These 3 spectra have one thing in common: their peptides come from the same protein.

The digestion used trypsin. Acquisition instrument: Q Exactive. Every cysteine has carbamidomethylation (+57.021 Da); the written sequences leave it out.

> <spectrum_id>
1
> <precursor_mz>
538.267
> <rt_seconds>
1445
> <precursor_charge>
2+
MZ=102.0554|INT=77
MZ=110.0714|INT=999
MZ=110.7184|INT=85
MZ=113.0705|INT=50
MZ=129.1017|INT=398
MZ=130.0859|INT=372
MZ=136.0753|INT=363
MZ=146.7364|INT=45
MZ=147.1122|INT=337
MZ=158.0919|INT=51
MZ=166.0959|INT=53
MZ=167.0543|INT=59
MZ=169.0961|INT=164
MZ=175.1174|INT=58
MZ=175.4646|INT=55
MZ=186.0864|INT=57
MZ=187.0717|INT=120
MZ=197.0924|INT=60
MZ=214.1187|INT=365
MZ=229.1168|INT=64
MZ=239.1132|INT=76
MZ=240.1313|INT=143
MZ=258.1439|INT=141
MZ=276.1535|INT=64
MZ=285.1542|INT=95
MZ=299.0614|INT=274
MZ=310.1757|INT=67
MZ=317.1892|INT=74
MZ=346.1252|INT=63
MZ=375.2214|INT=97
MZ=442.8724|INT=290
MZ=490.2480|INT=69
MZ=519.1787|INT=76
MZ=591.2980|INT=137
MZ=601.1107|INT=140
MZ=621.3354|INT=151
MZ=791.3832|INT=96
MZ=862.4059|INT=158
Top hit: VNAAETDVEK, confident
Matched peaks: y1 (147.1122); y2 (276.1535); y3 (375.2214); y4 (490.2480); y5 (591.2980); y8 (862.4059); b2 (214.1187); b3 (285.1542); y1-H2O (129.1017); y1-NH3 (130.0859); y2-H2O (258.1439); b2-NH3 (197.0924); int ETD (346.1252); Imm-E (102.0554)

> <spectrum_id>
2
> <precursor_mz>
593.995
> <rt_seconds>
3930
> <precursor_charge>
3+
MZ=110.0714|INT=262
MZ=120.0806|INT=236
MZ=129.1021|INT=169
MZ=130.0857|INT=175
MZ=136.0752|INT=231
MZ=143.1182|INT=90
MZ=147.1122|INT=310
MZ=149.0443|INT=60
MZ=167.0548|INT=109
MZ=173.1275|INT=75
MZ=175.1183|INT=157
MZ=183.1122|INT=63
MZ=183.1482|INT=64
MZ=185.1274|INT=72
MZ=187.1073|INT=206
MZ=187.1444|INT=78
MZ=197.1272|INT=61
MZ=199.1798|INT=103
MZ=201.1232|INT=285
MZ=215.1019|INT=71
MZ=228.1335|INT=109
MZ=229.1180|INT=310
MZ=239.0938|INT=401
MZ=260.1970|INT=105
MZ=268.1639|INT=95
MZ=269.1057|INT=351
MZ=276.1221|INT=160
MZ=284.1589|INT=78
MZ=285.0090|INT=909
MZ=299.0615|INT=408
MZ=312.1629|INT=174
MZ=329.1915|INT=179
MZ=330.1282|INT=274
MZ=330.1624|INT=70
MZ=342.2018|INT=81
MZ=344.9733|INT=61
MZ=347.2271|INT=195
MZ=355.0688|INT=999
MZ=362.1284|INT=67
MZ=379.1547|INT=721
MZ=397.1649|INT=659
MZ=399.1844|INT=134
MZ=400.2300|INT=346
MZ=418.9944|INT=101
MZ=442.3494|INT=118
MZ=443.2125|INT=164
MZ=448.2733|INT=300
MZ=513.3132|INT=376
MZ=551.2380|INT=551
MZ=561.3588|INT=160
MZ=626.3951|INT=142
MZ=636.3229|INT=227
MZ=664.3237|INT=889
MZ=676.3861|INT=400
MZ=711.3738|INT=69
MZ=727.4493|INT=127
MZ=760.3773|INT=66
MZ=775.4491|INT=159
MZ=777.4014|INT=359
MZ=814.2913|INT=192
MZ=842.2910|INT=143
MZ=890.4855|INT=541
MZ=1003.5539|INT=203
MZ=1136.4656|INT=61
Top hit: HMQPGLLLDVDITSIK, confident
Matched peaks: y1 (147.1122); y2 (260.1970); y3 (347.2271); y4 (448.2733); y5 (561.3588); y6 (676.3861); y7 (775.4491); y9 (1003.5539); b2 (269.1057); b3 (397.1649); b5 (551.2380); b5++ (276.1221); b6 (664.3237); b7 (777.4014); b8 (890.4855); y1-H2O (129.1021); y1-NH3 (130.0857); b3-H2O (379.1547); b7-NH3 (760.3773); a6 (636.3229); int SI-CO (173.1275); int SI-H2O (183.1122); int DV-CO (187.1073); int SI (201.1232); int DV (215.1019); int LD (229.1180); int PGL (268.1639); int DVD (330.1282); int DIT (330.1624); int LLD (342.2018); int LDVD (443.2125); Imm-H (110.0714)

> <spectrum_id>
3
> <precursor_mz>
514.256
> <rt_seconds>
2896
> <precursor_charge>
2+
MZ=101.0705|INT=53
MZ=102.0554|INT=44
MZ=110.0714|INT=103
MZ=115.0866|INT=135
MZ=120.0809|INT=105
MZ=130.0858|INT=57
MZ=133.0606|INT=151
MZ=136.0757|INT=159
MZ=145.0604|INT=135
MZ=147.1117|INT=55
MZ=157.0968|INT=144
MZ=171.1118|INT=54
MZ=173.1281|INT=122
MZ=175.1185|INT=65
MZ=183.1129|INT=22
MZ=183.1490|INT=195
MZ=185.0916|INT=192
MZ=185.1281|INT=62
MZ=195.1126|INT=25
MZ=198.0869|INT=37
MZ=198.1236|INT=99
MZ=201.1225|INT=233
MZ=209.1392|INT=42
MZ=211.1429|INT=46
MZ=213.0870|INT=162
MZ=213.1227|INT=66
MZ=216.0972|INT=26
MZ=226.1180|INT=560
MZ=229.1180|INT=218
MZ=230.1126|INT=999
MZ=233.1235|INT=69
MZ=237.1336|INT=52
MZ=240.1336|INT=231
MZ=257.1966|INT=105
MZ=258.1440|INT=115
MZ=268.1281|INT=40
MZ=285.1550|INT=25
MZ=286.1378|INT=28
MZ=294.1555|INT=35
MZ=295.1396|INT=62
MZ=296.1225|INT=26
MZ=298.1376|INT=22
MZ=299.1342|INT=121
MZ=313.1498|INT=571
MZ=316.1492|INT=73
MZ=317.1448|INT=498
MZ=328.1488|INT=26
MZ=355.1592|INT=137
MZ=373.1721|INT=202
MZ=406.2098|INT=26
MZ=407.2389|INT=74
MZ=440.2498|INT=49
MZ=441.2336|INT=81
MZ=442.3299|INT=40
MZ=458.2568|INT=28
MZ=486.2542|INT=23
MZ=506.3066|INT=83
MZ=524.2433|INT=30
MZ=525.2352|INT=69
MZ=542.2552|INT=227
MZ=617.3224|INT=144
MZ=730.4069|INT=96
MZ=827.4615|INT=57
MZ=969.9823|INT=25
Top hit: GSLDLPQSPN, confident
Matched peaks: y1 (133.0606); y2 (230.1126); y3 (317.1448); y5 (542.2552); b2 (145.0604); b3 (258.1440); b4 (373.1721); b5 (486.2542); y2-NH3 (213.0870); y3-H2O (299.1342); y5-H2O (524.2433); b3-H2O (240.1336); b4-H2O (355.1592); a5 (458.2568); int PQS-H2O (295.1396); int SLD-H2O (298.1376); int PQS (313.1498); int SLD (316.1492); Imm-Q (101.0705)

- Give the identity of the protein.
  Cytoplasmic filament protein A (HMPREF9195_01618, A0AA87TEN0, Treponema medium).

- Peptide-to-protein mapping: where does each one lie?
  GSLDLPQSPN (2-11), VNAAETDVEK (476-485), HMQPGLLLDVDITSIK (545-560).

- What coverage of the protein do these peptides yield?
  The peptides include 36 of the 680 residues of the protein (5%).